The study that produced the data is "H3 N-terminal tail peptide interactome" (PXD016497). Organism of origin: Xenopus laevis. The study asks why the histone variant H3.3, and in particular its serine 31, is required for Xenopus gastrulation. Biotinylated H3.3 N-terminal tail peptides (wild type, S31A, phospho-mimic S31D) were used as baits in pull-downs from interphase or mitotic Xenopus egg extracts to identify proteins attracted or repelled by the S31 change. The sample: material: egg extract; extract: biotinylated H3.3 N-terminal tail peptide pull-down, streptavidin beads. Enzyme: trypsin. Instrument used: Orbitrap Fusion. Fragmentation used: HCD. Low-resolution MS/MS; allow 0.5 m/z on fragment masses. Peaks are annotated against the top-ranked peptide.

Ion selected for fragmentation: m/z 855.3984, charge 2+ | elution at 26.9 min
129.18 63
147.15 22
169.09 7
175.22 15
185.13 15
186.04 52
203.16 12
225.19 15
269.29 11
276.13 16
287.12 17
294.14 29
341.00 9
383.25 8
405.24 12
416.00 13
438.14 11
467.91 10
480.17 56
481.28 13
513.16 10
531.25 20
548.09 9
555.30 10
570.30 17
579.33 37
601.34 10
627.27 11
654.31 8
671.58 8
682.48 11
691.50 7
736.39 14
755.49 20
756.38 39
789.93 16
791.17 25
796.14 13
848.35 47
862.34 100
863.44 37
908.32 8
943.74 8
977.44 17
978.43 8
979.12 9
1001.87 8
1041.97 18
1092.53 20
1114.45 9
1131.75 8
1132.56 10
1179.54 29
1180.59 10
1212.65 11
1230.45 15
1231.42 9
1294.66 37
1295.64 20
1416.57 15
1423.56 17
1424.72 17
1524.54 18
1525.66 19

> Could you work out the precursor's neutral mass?
1708.782 Da = 2 × (m/z − 1.00728).

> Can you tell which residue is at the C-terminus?
Lysine, i.e. K.

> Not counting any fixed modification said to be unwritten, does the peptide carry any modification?
No, there is none to report.

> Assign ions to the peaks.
[(129.18, "y1-H2O"), (147.15, "y1"), (169.09, "b2-NH3"), (186.04, "b2"), (276.13, "y2-H2O"), (287.12, "b3"), (294.14, "y2"), (405.24, "y3-H2O"), (480.17, "y4"), (481.28, "y4 iso1"), (513.16, "b5-H2O"), (531.25, "b5"), (579.33, "y5"), (601.34, "b6-NH3"), (848.35, "b8"), (862.34, "y8"), (863.44, "y8 iso1"), (977.44, "y9"), (978.43, "y9 iso1"), (1092.53, "y10"), (1114.45, "b11-NH3"), (1179.54, "y11"), (1180.59, "y11 iso1"), (1230.45, "b12"), (1231.42, "b12 iso1"), (1294.66, "y12"), (1295.64, "y12 iso1"), (1416.57, "b14"), (1423.56, "y13"), (1424.72, "y13 iso1"), (1524.54, "y14"), (1525.66, "y14 iso1")]

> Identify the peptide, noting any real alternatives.
GKTEDSDDPSVVGEFK, probability 99%

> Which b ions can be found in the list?
b2, b3, b5, b8, b12 and b14.

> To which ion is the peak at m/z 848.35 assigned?
The signal at m/z 848.35 corresponds to b8, namely the first 8 residues (GKTEDSDD), charge 1+.